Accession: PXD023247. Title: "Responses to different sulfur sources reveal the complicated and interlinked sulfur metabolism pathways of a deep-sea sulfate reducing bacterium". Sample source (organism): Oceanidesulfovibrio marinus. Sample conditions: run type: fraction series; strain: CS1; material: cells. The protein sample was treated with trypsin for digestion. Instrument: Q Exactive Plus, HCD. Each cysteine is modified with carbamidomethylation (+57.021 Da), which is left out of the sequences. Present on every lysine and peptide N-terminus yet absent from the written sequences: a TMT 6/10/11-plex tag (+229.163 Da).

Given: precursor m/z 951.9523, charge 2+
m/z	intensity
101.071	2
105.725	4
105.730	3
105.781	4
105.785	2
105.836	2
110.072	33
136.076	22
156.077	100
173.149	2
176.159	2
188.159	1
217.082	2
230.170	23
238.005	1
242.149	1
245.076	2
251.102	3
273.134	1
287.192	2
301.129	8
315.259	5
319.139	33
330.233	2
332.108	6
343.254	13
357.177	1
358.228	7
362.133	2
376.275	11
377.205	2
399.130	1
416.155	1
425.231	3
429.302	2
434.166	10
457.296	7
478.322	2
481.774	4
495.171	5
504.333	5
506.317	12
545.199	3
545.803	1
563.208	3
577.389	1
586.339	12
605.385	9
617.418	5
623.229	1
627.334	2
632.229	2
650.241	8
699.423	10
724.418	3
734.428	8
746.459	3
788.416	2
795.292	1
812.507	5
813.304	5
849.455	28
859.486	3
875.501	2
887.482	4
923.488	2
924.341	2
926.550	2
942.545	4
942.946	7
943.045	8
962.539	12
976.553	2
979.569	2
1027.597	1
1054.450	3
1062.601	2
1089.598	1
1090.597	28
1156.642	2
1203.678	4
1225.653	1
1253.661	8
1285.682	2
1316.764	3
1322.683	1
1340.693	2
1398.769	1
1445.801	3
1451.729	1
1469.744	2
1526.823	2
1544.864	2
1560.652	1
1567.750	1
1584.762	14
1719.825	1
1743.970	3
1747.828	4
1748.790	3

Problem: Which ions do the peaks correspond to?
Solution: 156.077 y1; 319.139 y2; 434.166 y3; 563.208 y4; 650.241 y5; 813.304 y6; 1054.450 y8; 1560.652 y12; 343.254 b1; 506.317 b2; 605.385 b3; 734.428 b4; 849.455 b5; 962.539 b6; 1090.597 b7; 1253.661 b8; 1340.693 b9; 1469.744 b10; 1584.762 b11; 1747.828 b12; 301.129 y2-H2O; 416.155 y3-H2O; 545.199 y4-H2O; 632.229 y5-H2O; 795.292 y6-H2O; 924.341 y7-NH3; 1322.683 b9-H2O; 1451.729 b10-H2O; 315.259 a1; 478.322 a2; 577.389 a3; 1062.601 a7; 1719.825 a12; 942.946 parent-H2O++; 217.082 internal-SE; 242.149 internal-LQ; 245.076 internal-ED; 251.102 internal-YS; 332.108 internal-SED; 357.177 internal-DLQ; 495.171 internal-YSED; 101.071 immonium Q; 110.072 immonium H; 136.076 immonium Y; 230.170 tag ion

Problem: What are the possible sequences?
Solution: LYVEDLQYSEDYH [very strong]
Probably mixed in: GAVEIINTEELQK, charge 2, m/z 951.55; its peaks: 358.228 b2; 376.275 y1; 457.296 b3; 504.333 y2; 586.339 b4; 617.418 y3; 699.423 b5; 746.459 y4; 812.507 b6; 875.501 y5; 926.550 b7; 976.553 y6; 1027.597 b8; 1156.642 b9; 1203.678 y8; 1285.682 b10; 1316.764 y9; 1398.769 b11; 1445.801 y10; 1526.823 b12; 1544.864 y11